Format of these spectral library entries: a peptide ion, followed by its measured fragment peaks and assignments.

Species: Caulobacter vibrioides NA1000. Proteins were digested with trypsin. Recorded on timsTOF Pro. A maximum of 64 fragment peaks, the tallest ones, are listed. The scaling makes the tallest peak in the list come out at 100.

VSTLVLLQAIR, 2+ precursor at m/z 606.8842
(239.151) 8.33, (261.143) 9.08, (284.163) 8.15, (314.202) 7.97, (339.216) 11.30, (359.238) 64.06 y3, (383.228) 48.51 b4-H2O, (401.240) 39.99 b4,
(407.767) 9.26, (411.218) 12.78, (413.215) 8.70, (415.264) 8.70, (418.222) 7.97, (423.214) 7.04, (426.266) 8.89, (452.222) 7.22,
(462.690) 6.67, (465.713) 7.22, (473.310) 7.41, (482.292) 12.04 b5-H2O, (487.299) 42.41 y4, (488.295) 23.52, (493.801) 8.89, (496.309) 8.52,
(496.768) 16.86, (500.311) 10.93 b5, (501.303) 14.82, (504.838) 18.33 y9-H2O++, (505.830) 13.71, (512.243) 8.52, (513.846) 9.63 y9++, (515.222) 10.37,
(534.760) 26.49, (568.385) 7.22, (580.286) 8.52, (596.387) 6.48, (598.271) 10.37, (598.883) 16.48, (600.379) 85.74 y5, (610.409) 6.85,
(640.352) 10.00, (652.442) 7.41, (696.450) 9.08 y6-NH3, (713.467) 87.40 y6, (713.498) 12.04, (715.509) 11.66, (726.454) 6.67, (756.353) 6.85,
(794.484) 12.04, (812.529) 100.00 y7, (813.547) 8.15, (814.569) 10.00, (816.455) 7.97, (823.519) 9.63, (832.518) 9.63, (833.369) 10.55,
(855.543) 7.97, (884.508) 16.48, (925.614) 27.95 y8, (1026.665) 26.66 y9, (1031.562) 10.19, (1077.666) 9.08, (1080.672) 9.08, (1113.684) 8.89 y10
Conf.: very strong